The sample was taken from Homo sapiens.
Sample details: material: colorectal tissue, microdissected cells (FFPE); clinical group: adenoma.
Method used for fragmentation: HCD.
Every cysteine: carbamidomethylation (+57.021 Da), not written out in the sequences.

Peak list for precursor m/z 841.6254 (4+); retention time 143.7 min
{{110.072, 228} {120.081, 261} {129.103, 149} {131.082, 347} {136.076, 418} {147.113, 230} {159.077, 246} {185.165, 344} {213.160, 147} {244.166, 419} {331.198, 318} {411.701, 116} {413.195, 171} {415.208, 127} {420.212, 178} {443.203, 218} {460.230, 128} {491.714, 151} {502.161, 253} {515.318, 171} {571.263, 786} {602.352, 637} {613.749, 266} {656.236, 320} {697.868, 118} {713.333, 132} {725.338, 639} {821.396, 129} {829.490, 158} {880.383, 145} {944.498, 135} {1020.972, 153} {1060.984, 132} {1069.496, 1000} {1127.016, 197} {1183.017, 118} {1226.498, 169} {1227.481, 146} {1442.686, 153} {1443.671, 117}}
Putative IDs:
#1 SAFHQPGPCEDPSCLTHGDYYDNLSLASPK	99%
Formula: C145H211N39O50S2 | Error: +3.5 ppm | Explained intensity: 87% | Bonds covered: 17 of 29 | Source protein: LIM domain-containing protein 1 (LIMD1, Q9UGP4) | Organism: Homo sapiens | Neutral mass: 3362.472 Da | Residues whose order the peaks leave open: S1-A2, F3-H4, P6-G7, S13-H17, G18-Y21, N23-L24, L26-A27
What each peak is: y1 at 147.113, y2 at 244.166, y3 at 331.198, y5 at 515.318, y6 at 602.352, y8 at 829.490, y9 at 944.498, y13 at 1442.686, y18²⁺ at 1020.972, y19²⁺ at 1069.496, y19³⁺ at 713.333, y20²⁺ at 1127.016, y23³⁺ at 880.383, b2 at 159.077, b4 at 443.203, b5 at 571.263, b7 at 725.338, b8²⁺ at 411.701, b9²⁺ at 491.714, b11 at 1226.498, b11²⁺ at 613.749, y1-H2O at 129.103, y19-NH3²⁺ at 1060.984, y21-NH3²⁺ at 1183.017, a2 at 131.082, a4 at 415.208, internal FHQ at 413.195, internal PCED at 502.161, internal PGPCED at 656.236, immonium H at 110.072, immonium F at 120.081, immonium Y at 136.076